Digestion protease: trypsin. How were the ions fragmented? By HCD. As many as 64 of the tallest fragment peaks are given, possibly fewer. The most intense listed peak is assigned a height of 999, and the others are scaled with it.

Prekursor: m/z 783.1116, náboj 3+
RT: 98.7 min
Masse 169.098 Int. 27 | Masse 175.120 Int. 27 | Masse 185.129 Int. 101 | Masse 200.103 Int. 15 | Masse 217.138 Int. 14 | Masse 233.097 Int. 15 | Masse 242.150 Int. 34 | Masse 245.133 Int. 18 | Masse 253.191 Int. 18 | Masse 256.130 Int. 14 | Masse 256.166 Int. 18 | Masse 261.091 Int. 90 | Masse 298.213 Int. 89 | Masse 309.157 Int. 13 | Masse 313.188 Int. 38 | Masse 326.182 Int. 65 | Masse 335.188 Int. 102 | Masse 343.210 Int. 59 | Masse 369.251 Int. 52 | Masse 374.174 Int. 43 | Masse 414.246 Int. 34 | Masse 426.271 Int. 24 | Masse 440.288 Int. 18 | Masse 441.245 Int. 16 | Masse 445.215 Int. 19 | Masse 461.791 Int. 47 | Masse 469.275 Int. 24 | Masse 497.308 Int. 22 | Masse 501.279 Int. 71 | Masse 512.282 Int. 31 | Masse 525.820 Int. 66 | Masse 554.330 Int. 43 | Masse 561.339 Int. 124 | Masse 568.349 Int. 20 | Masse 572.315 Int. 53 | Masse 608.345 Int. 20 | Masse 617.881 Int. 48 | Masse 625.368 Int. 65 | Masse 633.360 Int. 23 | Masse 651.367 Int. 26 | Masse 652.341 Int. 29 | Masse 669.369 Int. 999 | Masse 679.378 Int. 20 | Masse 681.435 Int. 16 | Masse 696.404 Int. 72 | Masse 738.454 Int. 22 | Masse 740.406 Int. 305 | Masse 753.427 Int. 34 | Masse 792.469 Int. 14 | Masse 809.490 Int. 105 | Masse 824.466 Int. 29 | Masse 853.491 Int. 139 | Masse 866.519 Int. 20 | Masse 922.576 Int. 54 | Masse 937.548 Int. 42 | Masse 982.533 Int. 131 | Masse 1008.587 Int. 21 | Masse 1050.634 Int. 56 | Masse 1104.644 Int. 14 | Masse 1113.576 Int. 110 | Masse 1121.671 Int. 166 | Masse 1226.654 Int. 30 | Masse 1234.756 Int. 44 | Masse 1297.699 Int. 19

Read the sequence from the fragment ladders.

Neutral precursor mass: 2346.313 Da, from m/z 783.1116 at charge 3+.

y series, reading in from the C-terminus, initial value water plus a proton (19.018):
y1 175.120: +156.102 = R
y3 343.210: +168.090 = perhaps A + P (order unknown)
y4 414.246: +71.036 = A
y5 501.279: +87.033 = S
y6 572.315: +71.036 = A
y7 669.369: +97.054 = P
y8 740.406: +71.037 = A
y9 853.491: +113.085 = L/I
y10 982.533: +129.042 = E
y11 1113.576: +131.043 = M
y12 1226.654: +113.078 = L/I
y13 1297.699: +71.045 = A
From the final y ion to the whole peptide (MH+): 1049.62 = an unresolved gap

b series, read from the N-terminus, beginning at a proton (1.007):
b2 185.129: +184.122 = perhaps A + L/I (order unknown)
b3 298.213: +113.084 = L/I
b4 369.251: +71.038 = A
b5 426.271: +57.020 = G
b6 554.330: +128.059 = Q
b7 625.368: +71.038 = A
b8 696.404: +71.036 = A
b9 809.490: +113.086 = L/I
b10 922.576: +113.086 = L/I
b11 1050.634: +128.058 = Q
b12 1121.671: +71.037 = A
b13 1234.756: +113.085 = L/I

That gives (184.122 Da)LAGQAALLQALMELAPASA(168.090 Da)R; these steps do not settle the rest. L = Leu or Ile.

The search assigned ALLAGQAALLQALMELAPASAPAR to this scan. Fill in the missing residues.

184.122: AL, 184.121 by calculation
168.090: PA, 168.090 by calculation
Its calculated mass is 2346.309 Da, and the precursor gives 2346.313.

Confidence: 0.99
Explained peaks:
  669.369 y7
  740.406 y8
  1121.671 b12
  853.491 y9
  982.533 y10
  1113.576 y11
  809.490 b9
  335.188 y7^2
  185.129 b2
  261.091 internal-ME
  298.213 b3
  696.404 b8
  501.279 y5
  625.368 b7
  326.182 y3-NH3
  343.210 y3
  1050.634 b11
  922.576 b10
  572.315 y6
  369.251 b4
  1234.756 b13
  554.330 b6
  374.174 internal-LME
  313.188 internal-LQA
  414.246 y4
  242.150 internal-LQ
  1226.654 y12
  652.341 y7-NH3
  169.098 internal-AP
  175.120 y1
  426.271 b5
  608.345 b7-NH3
  679.378 b8-NH3
  1297.699 y13
  445.215 internal-ALME
  256.166 internal-AAL
  245.133 internal-LM
  233.097 internal-ME-CO
  200.103 internal-QA
  217.138 internal-LM-CO
  256.130 internal-PAS
  792.469 b9-NH3
  1104.644 b12-NH3